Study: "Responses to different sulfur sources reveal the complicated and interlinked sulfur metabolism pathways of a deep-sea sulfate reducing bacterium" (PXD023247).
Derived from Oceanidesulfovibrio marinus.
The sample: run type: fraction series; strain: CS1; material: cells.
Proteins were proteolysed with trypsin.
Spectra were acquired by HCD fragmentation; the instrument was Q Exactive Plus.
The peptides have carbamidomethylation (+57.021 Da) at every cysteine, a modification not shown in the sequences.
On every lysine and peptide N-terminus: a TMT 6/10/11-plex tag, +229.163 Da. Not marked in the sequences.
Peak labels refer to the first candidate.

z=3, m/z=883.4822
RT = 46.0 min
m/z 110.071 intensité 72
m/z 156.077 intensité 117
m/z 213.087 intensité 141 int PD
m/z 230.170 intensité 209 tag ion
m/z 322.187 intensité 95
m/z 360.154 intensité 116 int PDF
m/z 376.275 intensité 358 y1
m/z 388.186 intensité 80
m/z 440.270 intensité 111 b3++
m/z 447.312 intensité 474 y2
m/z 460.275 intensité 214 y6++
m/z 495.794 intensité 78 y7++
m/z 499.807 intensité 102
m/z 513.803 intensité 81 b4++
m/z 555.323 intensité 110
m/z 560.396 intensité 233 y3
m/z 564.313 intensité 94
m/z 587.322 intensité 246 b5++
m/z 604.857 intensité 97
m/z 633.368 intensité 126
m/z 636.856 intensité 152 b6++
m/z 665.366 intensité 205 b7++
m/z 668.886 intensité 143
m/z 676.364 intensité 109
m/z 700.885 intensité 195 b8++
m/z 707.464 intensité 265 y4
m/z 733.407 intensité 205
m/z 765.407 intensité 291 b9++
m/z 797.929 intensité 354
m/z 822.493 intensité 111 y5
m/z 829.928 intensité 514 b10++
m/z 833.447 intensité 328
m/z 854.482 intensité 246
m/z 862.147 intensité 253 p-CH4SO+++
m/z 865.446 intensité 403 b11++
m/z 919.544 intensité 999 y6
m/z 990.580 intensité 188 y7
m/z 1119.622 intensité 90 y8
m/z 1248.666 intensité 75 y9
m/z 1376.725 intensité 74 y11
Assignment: KYEFM(ox)VGAEEAPDFLAK
Probability: 0.99
Calculated monoisotopic mass: 2647.4176 Da
Precursor mass error: +2.7 ppm
Matched intensity: 73%
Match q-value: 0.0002
Source protein: GAK system XXXCH domain-containing protein (DQK91_12515, A0A6P1ZH89)
Position in protein: 8-24
Observed mass: 2647.425 Da
Residues whose order the peaks leave open: K1-E3